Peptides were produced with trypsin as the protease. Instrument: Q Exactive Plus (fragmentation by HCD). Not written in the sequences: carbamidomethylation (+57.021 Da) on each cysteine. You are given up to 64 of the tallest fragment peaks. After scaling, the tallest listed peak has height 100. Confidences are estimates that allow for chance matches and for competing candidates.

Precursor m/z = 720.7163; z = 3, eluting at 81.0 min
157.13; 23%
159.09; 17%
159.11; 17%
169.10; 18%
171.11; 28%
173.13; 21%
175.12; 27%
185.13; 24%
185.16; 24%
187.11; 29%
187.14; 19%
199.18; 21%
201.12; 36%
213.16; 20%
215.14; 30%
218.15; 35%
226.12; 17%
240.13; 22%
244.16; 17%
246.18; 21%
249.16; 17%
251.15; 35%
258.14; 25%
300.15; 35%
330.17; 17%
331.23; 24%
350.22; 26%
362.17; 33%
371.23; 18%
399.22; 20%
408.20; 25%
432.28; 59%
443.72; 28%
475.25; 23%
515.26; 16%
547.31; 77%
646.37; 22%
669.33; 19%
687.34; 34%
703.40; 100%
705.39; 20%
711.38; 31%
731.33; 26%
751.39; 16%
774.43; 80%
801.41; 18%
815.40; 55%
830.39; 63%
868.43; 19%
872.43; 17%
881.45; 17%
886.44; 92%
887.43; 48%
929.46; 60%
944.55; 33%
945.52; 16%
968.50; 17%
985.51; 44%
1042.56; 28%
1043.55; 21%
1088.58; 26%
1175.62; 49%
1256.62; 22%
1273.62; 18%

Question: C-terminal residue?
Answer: K, that is, lysine.

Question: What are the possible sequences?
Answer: LHVSSYQAVSGSGLAGVDTLAK
Estimated probability: 99%

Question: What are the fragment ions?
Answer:
* 157.13 = internal LA-CO
* 159.11 = internal VS-CO
* 169.10 = internal VS-H2O
* 171.11 = internal AV
* 185.13 = internal LA
* 187.11 = internal VS
* 187.14 = internal TL-CO
* 201.12 = y2-NH3+
* 215.14 = internal TL
* 218.15 = y2+
* 240.13 = internal AVS-H2O
* 251.15 = b2+
* 258.14 = internal AVS
* 331.23 = y3+
* 350.22 = b3+
* 408.20 = b7++
* 432.28 = y4+
* 443.72 = b8++
* 547.31 = y5+
* 646.37 = y6+
* 669.33 = b6-H2O+
* 687.34 = b6+
* 703.40 = y7+
* 774.43 = y8+
* 815.40 = b7+
* 868.43 = b8-H2O+
* 886.44 = b8+
* 985.51 = b9+
* 1088.58 = y12+
* 1175.62 = y13+
* 1273.62 = b13+

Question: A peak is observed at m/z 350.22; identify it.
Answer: m/z 350.22 is due to b3+, that is, the first 3 residues (LHV), charge 1+.

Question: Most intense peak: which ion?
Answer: For m/z 703.40, the assignment is y7+: the last 7 residues (GVDTLAK), charge 1+.

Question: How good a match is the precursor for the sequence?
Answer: The calculated m/z is 720.7147, so the error is +2.2 ppm.

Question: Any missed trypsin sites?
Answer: No missed cleavages.